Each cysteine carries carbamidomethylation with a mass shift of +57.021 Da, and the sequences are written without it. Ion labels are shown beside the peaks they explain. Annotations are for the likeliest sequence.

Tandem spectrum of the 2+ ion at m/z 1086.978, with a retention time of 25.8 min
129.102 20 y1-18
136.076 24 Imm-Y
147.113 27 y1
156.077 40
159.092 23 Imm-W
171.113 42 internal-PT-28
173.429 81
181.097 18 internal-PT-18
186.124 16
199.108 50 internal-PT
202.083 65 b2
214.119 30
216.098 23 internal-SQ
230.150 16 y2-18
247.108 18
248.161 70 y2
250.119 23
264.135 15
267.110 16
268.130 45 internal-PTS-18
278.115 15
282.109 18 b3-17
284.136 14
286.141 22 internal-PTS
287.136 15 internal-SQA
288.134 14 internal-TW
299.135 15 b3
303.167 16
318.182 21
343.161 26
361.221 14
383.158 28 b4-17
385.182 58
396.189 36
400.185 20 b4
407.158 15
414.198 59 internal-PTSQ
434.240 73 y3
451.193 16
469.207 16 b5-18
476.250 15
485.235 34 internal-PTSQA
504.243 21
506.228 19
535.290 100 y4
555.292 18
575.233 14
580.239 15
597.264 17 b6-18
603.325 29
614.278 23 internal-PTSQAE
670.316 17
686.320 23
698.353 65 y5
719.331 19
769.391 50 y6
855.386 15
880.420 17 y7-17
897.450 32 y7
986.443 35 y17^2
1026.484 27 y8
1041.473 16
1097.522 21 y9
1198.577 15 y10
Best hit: SNPTSQAECTAEQAYTWTK
Certainty: 99%
Modified residues: only the fixed ones; Monoisotopic mass: 2171.9430 Da; Bonds covered: 13 of 18; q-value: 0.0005; Measured neutral mass: 2171.941 Da; Order not fixed by the main ion series: S1-N2, S5-C9

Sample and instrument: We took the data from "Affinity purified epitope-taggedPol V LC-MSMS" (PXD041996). Taxonomy: Arabidopsis thaliana. Anti-FLAG affinity purification of Pol V from T87 cells, anion exchange, filter-aided urea/IAA processing, trypsin digestion; C18 nanoLC 60 min gradient, Q Exactive data-dependent top 10 HCD. Sample details: strain: T87 cell line; material: cultured cells; genotype: stably expressing 3xFLAG-10xHis-NRPE1 and GFP; extract: anti-FLAG affinity purified Pol V complex; medium: JPL3 medium. Protease for the digest: trypsin. Measured on Q Exactive (HCD).